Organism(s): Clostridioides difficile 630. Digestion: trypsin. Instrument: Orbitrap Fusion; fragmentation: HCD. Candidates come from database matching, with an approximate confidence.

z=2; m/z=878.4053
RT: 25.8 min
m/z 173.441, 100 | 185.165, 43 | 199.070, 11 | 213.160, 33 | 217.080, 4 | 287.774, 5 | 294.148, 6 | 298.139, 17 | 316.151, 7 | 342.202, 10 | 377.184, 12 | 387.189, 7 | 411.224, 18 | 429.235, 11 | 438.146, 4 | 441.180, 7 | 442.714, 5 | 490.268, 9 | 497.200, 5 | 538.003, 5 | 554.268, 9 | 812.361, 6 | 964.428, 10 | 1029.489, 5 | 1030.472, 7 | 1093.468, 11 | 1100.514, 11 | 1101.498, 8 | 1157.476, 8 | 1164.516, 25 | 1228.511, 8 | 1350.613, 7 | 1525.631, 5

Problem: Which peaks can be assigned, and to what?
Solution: 294.148 is y2; 441.180 is y3; 554.268 is y4; 812.361 is y6; 1157.476 is y9; 1228.511 is y10; 213.160 is b2; 342.202 is b3; 429.235 is b4; 377.184 is y3-CH4SO; 490.268 is y4-CH4SO; 964.428 is y8-CH4SO; 1093.468 is y9-CH4SO; 1164.516 is y10-CH4SO; 1350.613 is y12-CH4SO; 1525.631 is y13-H2O; 411.224 is b4-H2O; 185.165 is a2; 298.139 is internal-VES-H2O; 316.151 is internal-VES; 387.189 is internal-ESVA

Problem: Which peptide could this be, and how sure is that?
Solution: LVESVAETDEELM[+15.9949]M[+15.9949]K
Confidence: 99%

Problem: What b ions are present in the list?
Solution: b2, b3 and b4.

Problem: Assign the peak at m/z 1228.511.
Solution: The ion y10 accounts for m/z 1228.511: the last 10 residues (AETDEELMMK), charge 1+.

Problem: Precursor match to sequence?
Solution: Calculated m/z: 878.4050; error: +0.4 ppm.